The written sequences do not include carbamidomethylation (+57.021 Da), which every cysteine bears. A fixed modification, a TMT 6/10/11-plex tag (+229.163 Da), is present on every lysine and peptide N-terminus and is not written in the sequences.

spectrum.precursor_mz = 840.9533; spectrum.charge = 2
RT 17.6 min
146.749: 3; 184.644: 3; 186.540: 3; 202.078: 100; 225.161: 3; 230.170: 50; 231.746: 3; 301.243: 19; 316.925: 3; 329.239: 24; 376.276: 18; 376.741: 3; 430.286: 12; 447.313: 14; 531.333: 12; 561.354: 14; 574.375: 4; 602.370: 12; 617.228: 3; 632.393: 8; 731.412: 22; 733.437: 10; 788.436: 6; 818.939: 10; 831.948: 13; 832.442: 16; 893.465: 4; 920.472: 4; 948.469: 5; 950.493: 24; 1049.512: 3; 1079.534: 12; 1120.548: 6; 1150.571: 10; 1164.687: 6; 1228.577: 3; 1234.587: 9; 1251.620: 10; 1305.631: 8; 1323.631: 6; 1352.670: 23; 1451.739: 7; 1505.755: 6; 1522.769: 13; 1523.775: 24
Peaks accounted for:
230.170,intact tag
301.243,a1
329.239,b1
376.276,y1
430.286,b2
447.313,y2
531.333,b3
561.354,y3
574.375,a4
602.370,b4
632.393,y4
731.412,b5
733.437,y5
788.436,b6
831.948,precursor-H2O(2+)
832.442,precursor-NH3(2+)
893.465,y6
920.472,a7
948.469,b7
950.493,y7
1049.512,b8
1079.534,y8
1120.548,b9
1150.571,y9
1234.587,b10
1251.620,y10
1305.631,b11
1352.670,y11
Sequence: VTTAEGCTANAK
Estimated confidence: 99%
Close rivals: none in contention
Modifications: only the fixed ones; Elemental formula: C64[13C]8H123N17[15N]2O24S; Precursor error: +0.1 ppm; Cleavages seen: 11 of 11; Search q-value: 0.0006; Stretches of unproven order: none

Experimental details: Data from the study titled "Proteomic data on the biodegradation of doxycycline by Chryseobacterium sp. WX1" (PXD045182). Material from Chryseobacterium sp. P567 was analysed. The sample: strain: WX1; material: cells; time: 24 h; medium: doxycycline degradation medium. Digested with trypsin. Acquisition details: instrument Orbitrap Exploris 480, fragmentation HCD.